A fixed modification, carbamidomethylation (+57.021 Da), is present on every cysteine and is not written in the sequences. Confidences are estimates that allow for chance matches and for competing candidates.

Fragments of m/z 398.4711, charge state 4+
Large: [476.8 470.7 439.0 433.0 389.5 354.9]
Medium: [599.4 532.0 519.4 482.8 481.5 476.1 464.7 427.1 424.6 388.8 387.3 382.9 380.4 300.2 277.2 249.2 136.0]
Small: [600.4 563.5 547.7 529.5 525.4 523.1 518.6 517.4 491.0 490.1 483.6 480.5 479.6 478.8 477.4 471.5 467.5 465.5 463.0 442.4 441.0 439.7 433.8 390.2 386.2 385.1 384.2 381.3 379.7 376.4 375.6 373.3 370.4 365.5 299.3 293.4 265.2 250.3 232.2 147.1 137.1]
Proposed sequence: YIDHTLLK[Label:13C(6)15N(2)]PESTR[Label:13C(6)15N(4)]
Conf.: 95%
Next best: none close
Modifications: a heavy SILAC label on K8 and a heavy SILAC label on R13; Calculated monoisotopic mass: 1589.8532 Da; Precursor error: +1.3 ppm; Explained intensity: 39%
Peak annotations:
* 373.3 = y3
* 599.4 = y5
* 424.6 = y7^2
* 532.0 = y9^2
* 354.9 = y9^3
* 439.0 = y11^3
* 476.8 = y12^3
* 277.2 = b2
* 249.2 = a2
* 136.0 = Imm-Y
* 600.4 = y5 iso1

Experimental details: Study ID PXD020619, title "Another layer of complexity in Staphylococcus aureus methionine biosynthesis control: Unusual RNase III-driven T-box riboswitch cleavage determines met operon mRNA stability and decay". Sample: Staphylococcus aureus subsp. aureus str. Newman. Proteolytic enzyme: trypsin. How were the ions fragmented? By CID. Low-resolution MS/MS; allow 0.5 m/z on fragment masses.